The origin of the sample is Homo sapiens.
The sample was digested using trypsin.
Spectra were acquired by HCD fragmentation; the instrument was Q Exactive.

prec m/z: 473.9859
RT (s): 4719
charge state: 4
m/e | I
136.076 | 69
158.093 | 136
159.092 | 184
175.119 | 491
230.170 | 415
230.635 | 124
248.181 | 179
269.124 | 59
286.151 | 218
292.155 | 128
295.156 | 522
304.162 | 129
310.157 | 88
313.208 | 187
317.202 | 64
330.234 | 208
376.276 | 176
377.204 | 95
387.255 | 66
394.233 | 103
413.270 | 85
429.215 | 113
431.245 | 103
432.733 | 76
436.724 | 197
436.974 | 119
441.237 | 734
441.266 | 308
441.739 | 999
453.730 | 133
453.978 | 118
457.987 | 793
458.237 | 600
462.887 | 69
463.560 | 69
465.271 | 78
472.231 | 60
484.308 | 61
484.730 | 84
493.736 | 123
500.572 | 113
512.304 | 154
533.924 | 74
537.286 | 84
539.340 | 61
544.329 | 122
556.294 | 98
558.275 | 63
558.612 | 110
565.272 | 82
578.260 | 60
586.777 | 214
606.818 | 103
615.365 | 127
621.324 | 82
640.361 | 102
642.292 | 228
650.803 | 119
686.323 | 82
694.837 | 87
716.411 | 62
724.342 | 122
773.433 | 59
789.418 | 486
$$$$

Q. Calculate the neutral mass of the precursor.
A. Computed: 1891.914 Da. Method: (m/z − 1.00728) × 4.

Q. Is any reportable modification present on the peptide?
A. Yes. Reportable: a TMT 6/10/11-plex tag on the N-terminus and oxidation on M1.

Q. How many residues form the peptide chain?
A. Residue count: 12.

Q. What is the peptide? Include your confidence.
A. [TMT6plex]-M[Oxidation]QAQWEREERER (very strong)

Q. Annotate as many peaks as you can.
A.
- precursor-CH4SO^4, 457.987
- precursor-CH4SO^4 isotope, 458.237
- y4^2, 295.156
- y1, 175.119
- cleaved tag, 230.170
- b2-CH4SO, 441.266
- y2-H2O, 286.151
- y8-NH3^2, 586.777
- immonium W, 159.092
- b3-CH4SO, 512.304
- y1-NH3, 158.093
- y2, 304.162
- y6^3, 292.155
- y3^2, 230.635
- y7-NH3^2, 493.736
- y9-NH3^2, 650.803
- y6-NH3^2, 429.215
- b4-CH4SO, 640.361
- b1, 377.204
- y10^2, 694.837
- y10-NH3^2, 686.323
- y10^3, 463.560
- internal-WER, 472.231

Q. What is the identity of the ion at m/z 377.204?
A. Ion: b1. m/z: 377.204. Corresponds to the first residue (M), charge 1+.

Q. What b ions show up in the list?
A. b1.

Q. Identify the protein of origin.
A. Scaffold attachment factor B1 (SAFB, Q15424), residues 633 to 644.